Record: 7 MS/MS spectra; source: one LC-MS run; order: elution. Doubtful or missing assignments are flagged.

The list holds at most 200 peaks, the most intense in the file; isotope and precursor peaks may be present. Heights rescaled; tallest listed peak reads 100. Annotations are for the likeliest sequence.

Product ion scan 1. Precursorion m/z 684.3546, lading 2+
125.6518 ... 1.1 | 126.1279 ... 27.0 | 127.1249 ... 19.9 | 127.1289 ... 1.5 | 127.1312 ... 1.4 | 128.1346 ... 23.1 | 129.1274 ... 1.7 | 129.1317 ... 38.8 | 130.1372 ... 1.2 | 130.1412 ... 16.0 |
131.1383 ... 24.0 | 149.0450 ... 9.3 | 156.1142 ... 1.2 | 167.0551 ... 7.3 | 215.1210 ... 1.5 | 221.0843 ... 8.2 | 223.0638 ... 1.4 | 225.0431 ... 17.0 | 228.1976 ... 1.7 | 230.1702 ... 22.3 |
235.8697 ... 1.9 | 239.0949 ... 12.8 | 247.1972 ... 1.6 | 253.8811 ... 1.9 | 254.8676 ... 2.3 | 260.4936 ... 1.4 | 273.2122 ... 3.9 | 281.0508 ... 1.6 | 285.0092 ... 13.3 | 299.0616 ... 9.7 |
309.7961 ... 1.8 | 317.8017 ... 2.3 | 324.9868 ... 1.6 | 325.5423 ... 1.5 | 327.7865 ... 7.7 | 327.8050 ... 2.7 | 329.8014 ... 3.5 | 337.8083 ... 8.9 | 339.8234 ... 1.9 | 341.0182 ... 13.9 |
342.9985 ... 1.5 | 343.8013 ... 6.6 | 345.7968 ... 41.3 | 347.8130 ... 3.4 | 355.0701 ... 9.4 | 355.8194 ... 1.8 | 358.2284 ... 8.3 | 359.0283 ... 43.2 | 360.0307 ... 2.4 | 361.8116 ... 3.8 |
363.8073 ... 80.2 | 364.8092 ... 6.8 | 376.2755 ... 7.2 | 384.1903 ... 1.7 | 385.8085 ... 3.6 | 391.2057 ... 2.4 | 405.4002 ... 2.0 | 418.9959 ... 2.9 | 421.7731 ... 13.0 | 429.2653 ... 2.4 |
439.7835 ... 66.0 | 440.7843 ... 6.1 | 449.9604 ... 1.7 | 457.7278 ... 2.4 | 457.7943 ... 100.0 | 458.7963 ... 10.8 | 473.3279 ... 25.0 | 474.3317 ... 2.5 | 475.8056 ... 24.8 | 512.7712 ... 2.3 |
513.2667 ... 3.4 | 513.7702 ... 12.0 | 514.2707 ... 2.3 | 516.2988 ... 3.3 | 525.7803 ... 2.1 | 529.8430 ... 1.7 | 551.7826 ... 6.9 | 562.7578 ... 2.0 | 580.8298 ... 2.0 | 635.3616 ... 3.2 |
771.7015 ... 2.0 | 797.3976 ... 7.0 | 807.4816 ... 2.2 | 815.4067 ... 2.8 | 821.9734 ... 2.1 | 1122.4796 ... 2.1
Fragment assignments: y1 at 376.2755, y2 at 473.3279, b1 at 358.2284, b2 at 429.2653, b3 at 516.2988, b6-H3PO4 at 797.3976, parent-H3PO4(2+) at 635.3616, cleaved tag at 230.1702, reporter at 126.1279, reporter at 127.1249, reporter at 127.1289, reporter at 127.1312, reporter at 128.1346, reporter at 129.1274, reporter at 129.1317, reporter at 130.1372, reporter at 130.1412, reporter at 131.1383, y2 isotope at 474.3317
Candidate: [+229.1629]-QASPS[+79.9663]DPK[+229.1629] - 0.70; [+229.1629]-QAS[+79.9663]PSDPK[+229.1629] - 0.20
Too few site-determining ions to place the modification firmly.

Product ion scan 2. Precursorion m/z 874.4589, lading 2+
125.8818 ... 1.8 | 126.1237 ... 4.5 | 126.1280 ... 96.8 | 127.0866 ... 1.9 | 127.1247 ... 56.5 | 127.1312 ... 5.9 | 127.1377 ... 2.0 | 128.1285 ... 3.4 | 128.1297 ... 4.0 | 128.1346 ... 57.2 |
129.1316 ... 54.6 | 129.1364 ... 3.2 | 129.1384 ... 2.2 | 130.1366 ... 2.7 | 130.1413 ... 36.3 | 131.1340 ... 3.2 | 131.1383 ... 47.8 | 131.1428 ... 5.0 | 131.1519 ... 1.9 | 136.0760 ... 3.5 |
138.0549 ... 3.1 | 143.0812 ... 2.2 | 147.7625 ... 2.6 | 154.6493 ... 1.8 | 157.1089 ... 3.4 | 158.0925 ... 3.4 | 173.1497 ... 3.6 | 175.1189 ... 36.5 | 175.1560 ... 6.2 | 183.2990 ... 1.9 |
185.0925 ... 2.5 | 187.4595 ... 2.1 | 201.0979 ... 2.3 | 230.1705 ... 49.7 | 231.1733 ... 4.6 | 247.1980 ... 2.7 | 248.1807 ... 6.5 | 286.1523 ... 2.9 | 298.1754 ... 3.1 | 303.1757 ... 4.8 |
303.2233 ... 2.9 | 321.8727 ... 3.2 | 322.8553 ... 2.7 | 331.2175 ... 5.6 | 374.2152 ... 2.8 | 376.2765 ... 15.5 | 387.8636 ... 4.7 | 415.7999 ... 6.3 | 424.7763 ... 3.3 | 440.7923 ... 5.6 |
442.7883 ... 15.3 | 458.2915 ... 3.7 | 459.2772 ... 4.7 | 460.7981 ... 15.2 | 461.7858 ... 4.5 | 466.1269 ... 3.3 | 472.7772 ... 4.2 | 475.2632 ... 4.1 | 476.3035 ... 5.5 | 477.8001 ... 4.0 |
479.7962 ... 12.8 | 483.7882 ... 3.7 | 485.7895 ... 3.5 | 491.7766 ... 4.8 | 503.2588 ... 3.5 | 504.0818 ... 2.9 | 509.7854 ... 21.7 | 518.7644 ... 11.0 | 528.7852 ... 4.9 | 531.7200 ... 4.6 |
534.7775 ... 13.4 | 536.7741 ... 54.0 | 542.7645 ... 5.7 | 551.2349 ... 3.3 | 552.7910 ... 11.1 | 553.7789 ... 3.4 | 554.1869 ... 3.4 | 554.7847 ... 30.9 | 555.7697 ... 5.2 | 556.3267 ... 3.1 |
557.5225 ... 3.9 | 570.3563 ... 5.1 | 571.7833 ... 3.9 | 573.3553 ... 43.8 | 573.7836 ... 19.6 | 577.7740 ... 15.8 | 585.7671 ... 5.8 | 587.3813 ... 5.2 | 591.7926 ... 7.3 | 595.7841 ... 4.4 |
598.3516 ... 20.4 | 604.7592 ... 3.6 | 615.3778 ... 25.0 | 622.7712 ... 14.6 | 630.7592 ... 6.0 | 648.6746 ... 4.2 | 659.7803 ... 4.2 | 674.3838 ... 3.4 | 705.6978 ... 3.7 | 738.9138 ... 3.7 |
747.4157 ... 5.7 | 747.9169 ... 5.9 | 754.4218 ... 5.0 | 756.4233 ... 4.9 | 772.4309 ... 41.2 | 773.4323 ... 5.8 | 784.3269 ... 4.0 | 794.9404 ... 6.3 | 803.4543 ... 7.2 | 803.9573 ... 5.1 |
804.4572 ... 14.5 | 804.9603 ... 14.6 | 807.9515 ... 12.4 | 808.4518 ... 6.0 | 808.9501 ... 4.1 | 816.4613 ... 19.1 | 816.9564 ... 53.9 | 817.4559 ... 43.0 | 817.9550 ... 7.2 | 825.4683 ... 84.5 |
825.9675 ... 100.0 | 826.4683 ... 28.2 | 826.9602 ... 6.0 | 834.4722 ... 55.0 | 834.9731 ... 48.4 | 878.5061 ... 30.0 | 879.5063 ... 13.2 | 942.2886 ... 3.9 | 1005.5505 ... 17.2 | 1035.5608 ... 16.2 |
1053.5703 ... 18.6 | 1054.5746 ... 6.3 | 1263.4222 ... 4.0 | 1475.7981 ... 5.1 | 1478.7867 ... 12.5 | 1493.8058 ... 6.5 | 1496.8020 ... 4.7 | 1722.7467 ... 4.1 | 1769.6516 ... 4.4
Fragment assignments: y1 at 175.1189, y2 at 303.1757, y3 at 374.2152, y4 at 475.2632, y7 at 772.4309, b1 at 331.2175, b2 at 459.2772, b3 at 615.3778, y1-H2O at 157.1089, y1-NH3 at 158.0925, y2-NH3 at 286.1523, y7-H2O at 754.4218, y10-H3PO4 at 1035.5608, b3-NH3 at 598.3516, b6-H3PO4 at 878.5061, b8-H2O(2+) at 571.7833, b11-H3PO4(2+) at 674.3838, a1 at 303.2233, a3 at 587.3813, parent-H3PO4(2+) at 825.4683, internal PSL at 298.1754, cleaved tag at 230.1705, reporter at 126.1237, reporter at 126.1280, reporter at 127.1247, reporter at 127.1312, reporter at 127.1377, reporter at 128.1285, reporter at 128.1297, reporter at 128.1346, reporter at 129.1316, reporter at 129.1364, reporter at 129.1384, reporter at 130.1366, reporter at 130.1413, reporter at 131.1340, reporter at 131.1383, reporter at 131.1428, reporter at 131.1519, cleaved tag isotope at 231.1733, y7 isotope at 773.4323, parent-H3PO4(2+) isotope at 825.9675, parent-H3PO4(2+) 2nd isotope at 826.4683, b6-H3PO4 isotope at 879.5063
Candidate: [+229.1629]-TQRPPS[+79.9663]PSLTAQR - 0.99
Mods: a TMT 6/10/11-plex tag on the N-terminus and phosphorylation on S6
Molecular formula: C68[13C]4H124N22[15N]O25P
Theoretical neutral mass: 1746.8981 Da
Error: +2.9 ppm

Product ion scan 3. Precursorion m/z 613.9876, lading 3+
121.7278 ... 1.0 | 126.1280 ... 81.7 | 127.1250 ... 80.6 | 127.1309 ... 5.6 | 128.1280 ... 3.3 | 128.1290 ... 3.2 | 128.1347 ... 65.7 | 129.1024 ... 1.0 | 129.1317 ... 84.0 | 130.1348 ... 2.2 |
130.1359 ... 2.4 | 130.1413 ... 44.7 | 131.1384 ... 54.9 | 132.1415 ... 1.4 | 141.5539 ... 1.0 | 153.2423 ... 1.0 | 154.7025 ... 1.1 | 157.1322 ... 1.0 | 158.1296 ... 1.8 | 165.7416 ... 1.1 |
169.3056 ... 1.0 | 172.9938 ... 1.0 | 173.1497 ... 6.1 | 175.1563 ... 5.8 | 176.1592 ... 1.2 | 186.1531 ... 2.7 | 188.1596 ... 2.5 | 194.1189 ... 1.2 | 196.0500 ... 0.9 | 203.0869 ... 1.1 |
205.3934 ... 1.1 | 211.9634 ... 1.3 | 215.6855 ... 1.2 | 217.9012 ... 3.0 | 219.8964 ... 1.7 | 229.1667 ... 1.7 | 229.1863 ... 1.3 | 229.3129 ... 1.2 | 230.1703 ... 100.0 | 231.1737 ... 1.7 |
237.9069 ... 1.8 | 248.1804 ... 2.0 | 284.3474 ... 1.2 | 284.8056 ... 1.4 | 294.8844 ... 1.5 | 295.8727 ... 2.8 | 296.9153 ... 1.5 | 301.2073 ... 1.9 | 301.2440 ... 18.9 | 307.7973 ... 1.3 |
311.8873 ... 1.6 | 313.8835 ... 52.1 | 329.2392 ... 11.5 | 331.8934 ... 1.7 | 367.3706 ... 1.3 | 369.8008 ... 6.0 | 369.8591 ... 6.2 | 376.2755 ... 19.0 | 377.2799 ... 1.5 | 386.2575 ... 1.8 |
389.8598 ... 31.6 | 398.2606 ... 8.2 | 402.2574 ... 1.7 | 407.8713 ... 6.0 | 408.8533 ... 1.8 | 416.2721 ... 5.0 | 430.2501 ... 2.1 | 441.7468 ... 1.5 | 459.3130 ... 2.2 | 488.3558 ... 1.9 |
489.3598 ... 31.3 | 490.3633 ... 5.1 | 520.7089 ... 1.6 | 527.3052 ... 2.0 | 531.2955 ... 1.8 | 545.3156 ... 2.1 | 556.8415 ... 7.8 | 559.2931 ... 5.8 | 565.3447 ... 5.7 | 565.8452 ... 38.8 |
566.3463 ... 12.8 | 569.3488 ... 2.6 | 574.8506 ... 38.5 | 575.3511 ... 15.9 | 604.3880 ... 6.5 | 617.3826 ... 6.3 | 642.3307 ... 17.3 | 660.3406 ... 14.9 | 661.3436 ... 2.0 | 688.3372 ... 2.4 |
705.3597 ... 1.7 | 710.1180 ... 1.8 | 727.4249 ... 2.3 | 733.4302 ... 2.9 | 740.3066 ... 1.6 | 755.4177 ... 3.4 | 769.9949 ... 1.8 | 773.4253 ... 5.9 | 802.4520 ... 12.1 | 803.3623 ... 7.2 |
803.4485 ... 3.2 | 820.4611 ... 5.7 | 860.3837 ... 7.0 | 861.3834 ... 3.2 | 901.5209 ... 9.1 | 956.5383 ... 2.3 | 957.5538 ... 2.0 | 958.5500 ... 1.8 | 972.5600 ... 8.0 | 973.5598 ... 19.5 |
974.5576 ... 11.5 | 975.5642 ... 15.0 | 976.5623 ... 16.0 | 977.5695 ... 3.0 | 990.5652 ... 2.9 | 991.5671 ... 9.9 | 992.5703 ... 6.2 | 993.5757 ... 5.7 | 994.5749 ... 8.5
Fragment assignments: y1 at 376.2755, b1 at 301.2073, b2 at 430.2501, b3 at 559.2931, b4 at 688.3372, b5 at 803.3623, b6 at 860.3837, y2-CH4SO at 459.3130, y4-CH4SO at 617.3826, a2 at 402.2574, a3 at 531.2955, a4 at 660.3406, cleaved tag at 230.1703, reporter at 126.1280, reporter at 127.1250, reporter at 127.1309, reporter at 128.1280, reporter at 128.1290, reporter at 128.1347, reporter at 129.1317, reporter at 130.1348, reporter at 130.1359, reporter at 130.1413, reporter at 131.1384, reporter isotope at 132.1415, cleaved tag isotope at 231.1737, y1 isotope at 377.2799, a4 isotope at 661.3436, b6 isotope at 861.3834
Candidate: [+229.1629]-AEEEDGVSLGTM[+15.9949]K[+229.1629] - 0.90
Mods: a TMT 6/10/11-plex tag on the N-terminus, oxidation on M12 and a TMT 6/10/11-plex tag on K13
Molecular formula: C71[13C]8H132N16[15N]2O29S
Theoretical neutral mass: 1838.9337 Da
Error: +3.9 ppm

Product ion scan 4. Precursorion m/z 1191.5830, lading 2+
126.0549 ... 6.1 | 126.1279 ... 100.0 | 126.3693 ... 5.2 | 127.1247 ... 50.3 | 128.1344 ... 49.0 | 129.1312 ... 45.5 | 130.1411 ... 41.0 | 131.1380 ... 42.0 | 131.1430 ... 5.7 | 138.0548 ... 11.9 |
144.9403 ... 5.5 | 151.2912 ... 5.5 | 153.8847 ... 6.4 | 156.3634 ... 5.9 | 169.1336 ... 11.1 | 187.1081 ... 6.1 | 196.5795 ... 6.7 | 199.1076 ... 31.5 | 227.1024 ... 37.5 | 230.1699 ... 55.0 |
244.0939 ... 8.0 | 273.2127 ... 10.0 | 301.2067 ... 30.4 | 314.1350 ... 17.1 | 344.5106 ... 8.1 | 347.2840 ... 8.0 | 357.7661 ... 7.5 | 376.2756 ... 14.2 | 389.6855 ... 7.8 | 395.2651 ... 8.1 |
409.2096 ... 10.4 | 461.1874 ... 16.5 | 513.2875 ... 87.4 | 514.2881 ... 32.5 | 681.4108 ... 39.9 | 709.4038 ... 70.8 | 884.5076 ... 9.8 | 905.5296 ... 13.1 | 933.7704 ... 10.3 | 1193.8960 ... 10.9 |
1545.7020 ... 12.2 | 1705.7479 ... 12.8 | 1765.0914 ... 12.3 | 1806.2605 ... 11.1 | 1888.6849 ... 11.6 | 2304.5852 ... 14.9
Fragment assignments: y4 at 461.1874, b1 at 301.2067, b3 at 513.2875, b5 at 709.4038, b7 at 905.5296, a1 at 273.2127, a5 at 681.4108, internal SPE at 314.1350, internal VPVV at 395.2651, internal PDPV at 409.2096, cleaved tag at 230.1699, reporter at 126.1279, reporter at 127.1247, reporter at 128.1344, reporter at 129.1312, reporter at 130.1411, reporter at 131.1380, reporter at 131.1430, b3 isotope at 514.2881
Candidate: [+229.1629]-APDPVPVVGTNLDQDSSPESE - 0.90
Mods: a TMT 6/10/11-plex tag on the N-terminus
Molecular formula: C98[13C]4H161N24[15N]O40
Theoretical neutral mass: 2381.1437 Da
Error: +3.2 ppm

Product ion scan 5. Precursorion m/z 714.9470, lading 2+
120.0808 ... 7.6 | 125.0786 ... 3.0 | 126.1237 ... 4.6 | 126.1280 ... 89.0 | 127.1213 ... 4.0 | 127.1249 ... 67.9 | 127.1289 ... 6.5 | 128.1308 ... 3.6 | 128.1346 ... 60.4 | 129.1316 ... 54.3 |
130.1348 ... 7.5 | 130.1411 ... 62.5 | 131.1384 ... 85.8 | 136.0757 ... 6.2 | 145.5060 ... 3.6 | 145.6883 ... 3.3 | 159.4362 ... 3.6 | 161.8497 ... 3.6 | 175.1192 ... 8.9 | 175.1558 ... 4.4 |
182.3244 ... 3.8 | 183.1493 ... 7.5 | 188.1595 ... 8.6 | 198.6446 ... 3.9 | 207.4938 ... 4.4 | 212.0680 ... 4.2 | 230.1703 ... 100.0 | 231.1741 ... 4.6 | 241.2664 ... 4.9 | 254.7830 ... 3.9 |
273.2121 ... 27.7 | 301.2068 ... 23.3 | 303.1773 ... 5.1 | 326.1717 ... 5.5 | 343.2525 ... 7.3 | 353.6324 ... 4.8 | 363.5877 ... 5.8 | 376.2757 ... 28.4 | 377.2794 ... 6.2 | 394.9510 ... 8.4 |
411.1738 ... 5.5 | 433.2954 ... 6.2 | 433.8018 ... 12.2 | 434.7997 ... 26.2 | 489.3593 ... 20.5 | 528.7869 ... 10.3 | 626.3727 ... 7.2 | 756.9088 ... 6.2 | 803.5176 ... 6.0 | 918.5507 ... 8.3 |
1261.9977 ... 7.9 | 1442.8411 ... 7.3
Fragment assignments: y1 at 376.2757, y2 at 489.3593, y5 at 803.5176, y6 at 918.5507, b1 at 301.2068, b4 at 626.3727, a1 at 273.2121, internal PID at 326.1717, cleaved tag at 230.1703, reporter at 126.1237, reporter at 126.1280, reporter at 127.1213, reporter at 127.1249, reporter at 127.1289, reporter at 128.1308, reporter at 128.1346, reporter at 129.1316, reporter at 130.1348, reporter at 130.1411, reporter at 131.1384, cleaved tag isotope at 231.1741, y1 isotope at 377.2794
Candidate: [+229.1629]-APIDSNLLK[+229.1629] - 0.99
Mods: a TMT 6/10/11-plex tag on the N-terminus and a TMT 6/10/11-plex tag on K9
Molecular formula: C59[13C]8H115N13[15N]2O18
Theoretical neutral mass: 1427.8754 Da
Error: +2.9 ppm

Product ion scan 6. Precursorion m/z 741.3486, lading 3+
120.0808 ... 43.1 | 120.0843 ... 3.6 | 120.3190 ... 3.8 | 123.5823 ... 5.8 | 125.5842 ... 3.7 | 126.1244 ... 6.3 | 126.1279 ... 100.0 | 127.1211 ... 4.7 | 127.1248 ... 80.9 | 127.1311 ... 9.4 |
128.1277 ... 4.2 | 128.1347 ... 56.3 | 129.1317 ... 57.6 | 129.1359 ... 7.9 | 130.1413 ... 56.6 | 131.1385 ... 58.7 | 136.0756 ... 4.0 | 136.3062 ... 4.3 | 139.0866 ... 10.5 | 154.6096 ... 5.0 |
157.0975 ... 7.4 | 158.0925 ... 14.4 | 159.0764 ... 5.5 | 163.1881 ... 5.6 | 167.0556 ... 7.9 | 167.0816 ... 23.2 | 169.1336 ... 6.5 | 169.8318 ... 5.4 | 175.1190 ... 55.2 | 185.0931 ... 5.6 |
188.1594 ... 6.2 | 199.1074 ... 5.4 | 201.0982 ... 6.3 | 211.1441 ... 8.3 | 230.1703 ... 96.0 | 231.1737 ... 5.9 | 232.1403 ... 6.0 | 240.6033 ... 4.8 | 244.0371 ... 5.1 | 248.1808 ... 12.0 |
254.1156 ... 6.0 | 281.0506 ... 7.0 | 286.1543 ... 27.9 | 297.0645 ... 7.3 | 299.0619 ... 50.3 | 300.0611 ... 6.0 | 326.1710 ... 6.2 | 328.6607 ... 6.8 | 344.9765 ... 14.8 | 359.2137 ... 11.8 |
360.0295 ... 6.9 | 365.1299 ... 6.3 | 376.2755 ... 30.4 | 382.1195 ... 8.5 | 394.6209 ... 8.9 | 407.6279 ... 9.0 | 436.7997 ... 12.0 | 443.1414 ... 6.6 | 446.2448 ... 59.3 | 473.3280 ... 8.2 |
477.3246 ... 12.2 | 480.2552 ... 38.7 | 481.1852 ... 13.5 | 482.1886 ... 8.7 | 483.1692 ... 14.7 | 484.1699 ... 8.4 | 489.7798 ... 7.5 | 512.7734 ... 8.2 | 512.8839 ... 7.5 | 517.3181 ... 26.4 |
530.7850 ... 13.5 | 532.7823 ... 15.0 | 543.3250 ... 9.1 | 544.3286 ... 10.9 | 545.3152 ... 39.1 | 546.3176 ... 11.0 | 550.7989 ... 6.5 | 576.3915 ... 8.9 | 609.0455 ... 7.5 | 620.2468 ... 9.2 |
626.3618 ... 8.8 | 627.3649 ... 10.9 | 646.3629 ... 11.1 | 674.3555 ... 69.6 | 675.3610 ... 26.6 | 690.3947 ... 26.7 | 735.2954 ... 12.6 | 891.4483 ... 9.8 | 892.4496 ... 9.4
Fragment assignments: y1 at 175.1190, y2(2+) at 123.5823, y5 at 543.3250, y6 at 690.3947, b1 at 359.2137, b2 at 446.2448, b3 at 545.3152, b4 at 674.3555, y1-NH3 at 158.0925, a3 at 517.3181, a4 at 646.3629, imm F at 120.0808, cleaved tag at 230.1703, reporter at 126.1244, reporter at 126.1279, reporter at 127.1211, reporter at 127.1248, reporter at 127.1311, reporter at 128.1277, reporter at 128.1347, reporter at 129.1317, reporter at 129.1359, reporter at 130.1413, reporter at 131.1385, cleaved tag isotope at 231.1737, b3 isotope at 546.3176, b4 isotope at 675.3610
Candidate: [+229.1629]-ESVEFS[+79.9663]PSSASDFSPLAR - 0.70; [+229.1629]-ESVEFSPSSAS[+79.9663]DFSPLAR - 0.10
Too few site-determining ions to place the modification firmly.

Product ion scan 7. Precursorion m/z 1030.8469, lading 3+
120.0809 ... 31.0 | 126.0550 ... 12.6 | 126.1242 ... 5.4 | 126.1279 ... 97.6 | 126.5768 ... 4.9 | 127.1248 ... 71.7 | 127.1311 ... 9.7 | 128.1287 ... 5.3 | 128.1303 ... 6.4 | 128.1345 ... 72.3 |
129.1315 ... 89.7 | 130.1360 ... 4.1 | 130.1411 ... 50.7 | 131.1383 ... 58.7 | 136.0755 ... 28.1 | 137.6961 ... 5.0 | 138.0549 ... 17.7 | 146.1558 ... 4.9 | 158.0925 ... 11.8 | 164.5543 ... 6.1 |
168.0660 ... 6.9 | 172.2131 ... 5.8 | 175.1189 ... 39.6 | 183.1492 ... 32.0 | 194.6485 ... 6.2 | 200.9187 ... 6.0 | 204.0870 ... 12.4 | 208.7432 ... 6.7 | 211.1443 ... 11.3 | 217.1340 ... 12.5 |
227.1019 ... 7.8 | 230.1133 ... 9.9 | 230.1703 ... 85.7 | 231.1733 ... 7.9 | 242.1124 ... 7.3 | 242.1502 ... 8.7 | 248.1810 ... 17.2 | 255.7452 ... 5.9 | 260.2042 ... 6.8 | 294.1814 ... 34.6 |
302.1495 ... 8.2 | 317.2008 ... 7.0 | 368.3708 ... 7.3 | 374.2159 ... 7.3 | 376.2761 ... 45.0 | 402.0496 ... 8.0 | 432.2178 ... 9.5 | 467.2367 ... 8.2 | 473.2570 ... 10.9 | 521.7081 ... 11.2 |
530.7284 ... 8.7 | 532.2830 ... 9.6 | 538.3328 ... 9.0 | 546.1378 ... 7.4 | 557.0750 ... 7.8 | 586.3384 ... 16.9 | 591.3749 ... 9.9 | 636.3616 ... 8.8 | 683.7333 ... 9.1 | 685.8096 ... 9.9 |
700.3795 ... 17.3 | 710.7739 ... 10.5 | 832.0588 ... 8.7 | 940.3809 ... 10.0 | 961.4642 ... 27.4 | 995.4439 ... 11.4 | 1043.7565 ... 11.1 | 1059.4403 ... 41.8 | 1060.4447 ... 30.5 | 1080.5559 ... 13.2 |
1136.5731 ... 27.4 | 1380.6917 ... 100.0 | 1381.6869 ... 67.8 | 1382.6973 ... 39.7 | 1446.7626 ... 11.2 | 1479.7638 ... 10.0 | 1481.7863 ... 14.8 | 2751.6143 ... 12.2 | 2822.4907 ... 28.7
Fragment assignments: y1 at 175.1189, y3 at 374.2159, y5 at 532.2830, y11 at 1136.5731, y13 at 1380.6917, y14 at 1479.7638, b1 at 317.2008, b7 at 1059.4403, y1-NH3 at 158.0925, b3-H3PO4 at 473.2570, b4-H3PO4 at 586.3384, b5-H3PO4 at 700.3795, b7-H3PO4 at 961.4642, b7-CH4SO at 995.4439, internal GPS at 242.1124, internal PFG at 302.1495, imm F at 120.0809, imm Y at 136.0755, cleaved tag at 230.1703, reporter at 126.1242, reporter at 126.1279, reporter at 127.1248, reporter at 127.1311, reporter at 128.1287, reporter at 128.1303, reporter at 128.1345, reporter at 129.1315, reporter at 130.1360, reporter at 130.1411, reporter at 131.1383, cleaved tag isotope at 231.1733, b7 isotope at 1060.4447, y13 isotope at 1381.6869, y13 2nd isotope at 1382.6973
Candidate: [+229.1629]-SSS[+79.9663]LNM[+15.9949]NPLTQIVPFGPSSYLSAQAR - 0.50; [+229.1629]-SS[+79.9663]SLNM[+15.9949]NPLTQIVPFGPSSYLSAQAR - 0.35
Too few site-determining ions to place the modification firmly.

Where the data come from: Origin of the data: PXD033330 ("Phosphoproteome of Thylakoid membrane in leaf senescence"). Sample origin: Arabidopsis thaliana. Sample details: material: leaf thylakoid membrane; extract: phosphopeptides (Fe3+-NTA IMAC enrichment); fraction: 03. Digestion of the proteins employed trypsin. The instrument in this experiment was Q Exactive.